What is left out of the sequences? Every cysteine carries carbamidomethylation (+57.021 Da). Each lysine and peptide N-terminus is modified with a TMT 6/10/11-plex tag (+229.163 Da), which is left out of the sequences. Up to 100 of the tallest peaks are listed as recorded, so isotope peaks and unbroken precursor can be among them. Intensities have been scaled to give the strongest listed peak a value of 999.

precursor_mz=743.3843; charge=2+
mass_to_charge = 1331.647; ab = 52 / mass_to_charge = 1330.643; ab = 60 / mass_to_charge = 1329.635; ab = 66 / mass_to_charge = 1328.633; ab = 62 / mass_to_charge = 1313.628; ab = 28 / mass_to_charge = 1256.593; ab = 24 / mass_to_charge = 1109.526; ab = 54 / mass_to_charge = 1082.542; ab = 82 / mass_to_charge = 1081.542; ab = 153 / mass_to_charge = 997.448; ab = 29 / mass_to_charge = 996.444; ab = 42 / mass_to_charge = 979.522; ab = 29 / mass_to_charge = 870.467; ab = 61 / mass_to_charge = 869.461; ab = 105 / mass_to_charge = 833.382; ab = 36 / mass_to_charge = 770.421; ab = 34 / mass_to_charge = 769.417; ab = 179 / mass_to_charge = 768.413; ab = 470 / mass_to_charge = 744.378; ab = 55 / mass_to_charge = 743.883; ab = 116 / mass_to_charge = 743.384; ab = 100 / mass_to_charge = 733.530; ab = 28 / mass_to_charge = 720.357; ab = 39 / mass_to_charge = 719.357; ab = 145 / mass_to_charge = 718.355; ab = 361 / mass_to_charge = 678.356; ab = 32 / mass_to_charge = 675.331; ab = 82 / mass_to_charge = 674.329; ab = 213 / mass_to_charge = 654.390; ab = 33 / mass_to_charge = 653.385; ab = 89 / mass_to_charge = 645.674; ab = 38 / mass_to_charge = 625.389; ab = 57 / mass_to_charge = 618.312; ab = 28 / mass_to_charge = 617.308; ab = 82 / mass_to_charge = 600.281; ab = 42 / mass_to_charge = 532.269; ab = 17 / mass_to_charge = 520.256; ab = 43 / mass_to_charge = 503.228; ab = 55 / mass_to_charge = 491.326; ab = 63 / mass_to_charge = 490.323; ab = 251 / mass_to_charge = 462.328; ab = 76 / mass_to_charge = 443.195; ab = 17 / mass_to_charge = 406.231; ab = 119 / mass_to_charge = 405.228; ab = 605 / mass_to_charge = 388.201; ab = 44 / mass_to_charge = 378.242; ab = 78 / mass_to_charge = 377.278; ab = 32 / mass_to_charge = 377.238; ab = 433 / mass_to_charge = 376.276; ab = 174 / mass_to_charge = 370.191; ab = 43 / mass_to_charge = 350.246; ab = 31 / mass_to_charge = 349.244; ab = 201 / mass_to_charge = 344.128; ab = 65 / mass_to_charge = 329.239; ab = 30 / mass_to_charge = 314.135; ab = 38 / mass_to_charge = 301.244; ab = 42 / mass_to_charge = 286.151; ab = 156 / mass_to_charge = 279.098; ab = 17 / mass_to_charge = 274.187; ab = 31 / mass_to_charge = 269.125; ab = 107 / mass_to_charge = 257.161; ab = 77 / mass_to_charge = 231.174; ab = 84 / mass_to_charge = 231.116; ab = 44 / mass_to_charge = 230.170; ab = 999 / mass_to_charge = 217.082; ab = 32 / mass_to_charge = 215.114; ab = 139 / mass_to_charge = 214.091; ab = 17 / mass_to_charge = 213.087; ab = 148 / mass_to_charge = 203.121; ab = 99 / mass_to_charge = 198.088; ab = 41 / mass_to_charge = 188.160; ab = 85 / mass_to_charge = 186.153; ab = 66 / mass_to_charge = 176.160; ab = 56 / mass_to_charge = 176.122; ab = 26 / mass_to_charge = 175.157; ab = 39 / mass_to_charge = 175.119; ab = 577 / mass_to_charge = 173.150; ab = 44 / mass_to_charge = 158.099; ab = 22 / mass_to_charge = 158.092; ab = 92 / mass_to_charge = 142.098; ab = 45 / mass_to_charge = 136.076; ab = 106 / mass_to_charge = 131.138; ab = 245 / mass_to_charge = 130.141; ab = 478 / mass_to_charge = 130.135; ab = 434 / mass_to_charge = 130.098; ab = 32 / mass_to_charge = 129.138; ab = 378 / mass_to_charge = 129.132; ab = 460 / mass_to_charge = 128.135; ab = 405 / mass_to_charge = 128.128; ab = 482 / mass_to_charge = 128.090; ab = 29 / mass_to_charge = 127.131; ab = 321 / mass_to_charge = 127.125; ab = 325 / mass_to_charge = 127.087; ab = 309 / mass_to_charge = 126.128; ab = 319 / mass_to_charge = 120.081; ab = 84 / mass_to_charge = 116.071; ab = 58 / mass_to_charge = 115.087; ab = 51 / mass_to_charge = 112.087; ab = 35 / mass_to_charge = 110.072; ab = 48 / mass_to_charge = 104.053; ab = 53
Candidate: FLYDTPDMVR
Probability correct: 99%
Next best: n/a
Formula: C65[13C]4H105N14[15N]O19S
Bond coverage: 9 of 9
Protein match: Nebulin (Neb, A0A571BF58)
Residues: 5828-5837
Protein's organism: Mus musculus
Ions assigned: immonium M (104.053); immonium R-NH3 (112.087); immonium F (120.081); tag reporter (126.128); tag reporter (127.125); tag reporter (127.131); tag reporter (128.128); tag reporter (128.135); tag reporter (129.132); tag reporter (129.138); tag reporter (130.135); tag reporter (130.141); tag reporter (131.138); immonium Y (136.076); y1-NH3 (158.092); y1 (175.119); y1 isotope (176.122); int MV-CO (203.121); int PD (213.087); int PD isotope (214.091); int DT (217.082); cleaved tag (230.170); int MV (231.116); cleaved tag isotope (231.174); y2-NH3 (257.161); y2 (274.187); int YD (279.098); int DTP (314.135); int PDM (344.128); a1 (349.244); a1 isotope (350.246); b1 (377.238); b1 isotope (378.242); y3-NH3 (388.201); y3 (405.228); y3 isotope (406.231); int PDMV (443.195); a2 (462.328); b2 (490.323); b2 isotope (491.326); y4-NH3 (503.228); y4 (520.256); y5-NH3 (600.281); y5 (617.308); y5 isotope (618.312); a3 (625.389); b3 (653.385); b3 isotope (654.390); y6 (718.355); y6 isotope (719.357); y6 2nd isotope (720.357); parent^2+ (743.384); parent^2+ isotope (743.883); b4 (768.413); b4 isotope (769.417); b4 2nd isotope (770.421); y7 (833.382); b5 (869.461); b5 isotope (870.467); y8 (996.444); y8 isotope (997.448); b7 (1081.542); b7 isotope (1082.542); y9 (1109.526)

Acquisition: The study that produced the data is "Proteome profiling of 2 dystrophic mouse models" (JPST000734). The sample was obtained from Mus musculus. Sample conditions: strain: C57BL/6 background; material: tibialis anterior muscle; health: mixed: healthy and Duchenne muscular dystrophy models; time: 16 weeks of age; multiplexed genotypes: wild type, mdx, mdx52 (3 mice each); fraction: IEF fraction 25. Cleaved with trypsin. Instrument = Q Exactive; fragmentation = HCD.